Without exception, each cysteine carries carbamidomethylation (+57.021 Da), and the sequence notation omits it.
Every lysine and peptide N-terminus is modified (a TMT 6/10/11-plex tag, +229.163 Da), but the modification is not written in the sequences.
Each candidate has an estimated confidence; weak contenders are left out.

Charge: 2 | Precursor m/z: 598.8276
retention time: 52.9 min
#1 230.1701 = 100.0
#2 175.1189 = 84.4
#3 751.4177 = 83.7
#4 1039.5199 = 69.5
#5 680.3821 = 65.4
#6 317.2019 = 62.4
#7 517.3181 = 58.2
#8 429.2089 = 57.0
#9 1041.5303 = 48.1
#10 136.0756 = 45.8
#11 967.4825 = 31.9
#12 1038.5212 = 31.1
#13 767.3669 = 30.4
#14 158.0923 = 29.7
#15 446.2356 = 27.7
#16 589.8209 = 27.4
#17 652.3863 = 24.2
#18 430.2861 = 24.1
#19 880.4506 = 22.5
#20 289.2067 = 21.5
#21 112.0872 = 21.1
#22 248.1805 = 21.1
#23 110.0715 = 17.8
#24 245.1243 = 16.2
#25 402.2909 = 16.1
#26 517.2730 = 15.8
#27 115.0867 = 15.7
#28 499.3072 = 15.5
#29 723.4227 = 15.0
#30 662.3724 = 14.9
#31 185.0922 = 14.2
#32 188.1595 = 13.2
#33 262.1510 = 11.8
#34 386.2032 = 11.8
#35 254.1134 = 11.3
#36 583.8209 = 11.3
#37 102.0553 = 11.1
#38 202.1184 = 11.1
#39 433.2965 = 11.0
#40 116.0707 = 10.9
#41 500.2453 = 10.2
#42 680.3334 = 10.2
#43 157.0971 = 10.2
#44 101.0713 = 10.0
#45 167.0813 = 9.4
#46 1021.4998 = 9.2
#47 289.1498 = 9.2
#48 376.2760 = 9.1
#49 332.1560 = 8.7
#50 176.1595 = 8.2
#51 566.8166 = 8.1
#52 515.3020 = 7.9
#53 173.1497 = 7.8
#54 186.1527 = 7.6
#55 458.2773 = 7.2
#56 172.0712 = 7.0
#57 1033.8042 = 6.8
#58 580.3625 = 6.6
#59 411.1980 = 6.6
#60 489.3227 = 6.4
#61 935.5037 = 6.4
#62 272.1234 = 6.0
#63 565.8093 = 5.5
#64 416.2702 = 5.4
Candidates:
1) SISYAPSSR [near certain, 99%]
Mods: only the fixed ones | Formula: C49[13C]4H86N13[15N]O17 | Monoisotopic mass: 1195.6400 Da | Precursor error: +0.5 ppm | Matched intensity: 69% | Bonds covered: 7 of 8 | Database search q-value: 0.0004 | Observed mass: 1195.641 Da
Marked peaks: whole tag = 230.1701, y1 = 175.1189, b5 = 751.4177, b4 = 680.3821, b1 = 317.2019, b3 = 517.3181, y4-NH3 = 429.2089, imm. Y = 136.0756, y7 = 767.3669, y1-NH3 = 158.0923, y4 = 446.2356, prec-H2O 2+ = 589.8209, a4 = 652.3863, b2 = 430.2861, y8 = 880.4506, a1 = 289.2067, imm. R-NH3 = 112.0872, y2-NH3 = 245.1243, a2 = 402.2909, y5 = 517.2730, b3-H2O = 499.3072, a5 = 723.4227, b4-H2O = 662.3724, int PS = 185.0922, y2 = 262.1510, int PSS-H2O = 254.1134, y5-NH3 = 500.2453, y6 = 680.3334, int PS-CO = 157.0971, int PS-H2O = 167.0813, y3-NH3 = 332.1560, a3 = 489.3227, b7 = 935.5037, int PSS = 272.1234

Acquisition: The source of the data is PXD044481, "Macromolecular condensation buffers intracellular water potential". The sample material stems from Mus musculus. Experimental condition: material: primary lung fibroblasts; tmt channels: control, hypoosmotic, hyperosmotic, low temperature, high temperature (duplicates) mixed in one run. For digestion, trypsin was used. For these measurements the instrument was Q Exactive and fragmentation was done by HCD.